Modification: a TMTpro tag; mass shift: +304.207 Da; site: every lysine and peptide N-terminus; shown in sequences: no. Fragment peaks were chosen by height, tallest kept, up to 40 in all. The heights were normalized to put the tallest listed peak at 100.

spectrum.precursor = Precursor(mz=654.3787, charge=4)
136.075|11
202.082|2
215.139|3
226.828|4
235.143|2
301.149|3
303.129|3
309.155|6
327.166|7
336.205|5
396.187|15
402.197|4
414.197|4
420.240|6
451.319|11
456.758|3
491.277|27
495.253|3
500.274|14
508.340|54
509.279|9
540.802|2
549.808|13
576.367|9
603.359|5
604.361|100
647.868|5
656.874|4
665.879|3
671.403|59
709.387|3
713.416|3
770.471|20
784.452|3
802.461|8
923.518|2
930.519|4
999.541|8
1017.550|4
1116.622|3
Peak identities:
m/z 451.319: y1 +K
m/z 508.340: y2 +G
m/z 671.403: y3 +Y
m/z 336.205: y3(2+)
m/z 770.471: y4 +V
m/z 420.240: b1 +D
m/z 491.277: b2 +A
m/z 604.361: b3 +I
m/z 802.461: b5 +PT
m/z 930.519: b6 +Q
m/z 1017.550: b7 +S
m/z 1116.622: b8 +V
m/z 784.452: b5-18
m/z 999.541: b7-18
m/z 576.367: a3
m/z 202.082: SN internal
m/z 215.139: LT internal
m/z 301.149: SNV internal
m/z 303.129: TSN internal
m/z 309.155: PTQ-18 internal
m/z 327.166: PTQ internal
m/z 402.197: TSNV internal
m/z 414.197: PTQS internal
m/z 136.075: imm(Y)
Leading candidate: DAIPTQSVLTITSNVVYGK [almost certain]
Explained intensity: 80% | Backbone bonds with an ion: 11 of 18 | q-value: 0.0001 | Residues the ladder does not order: P4-T5, L9-V15

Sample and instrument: The sample was digested using trypsin. Instrument used: Orbitrap Fusion Lumos.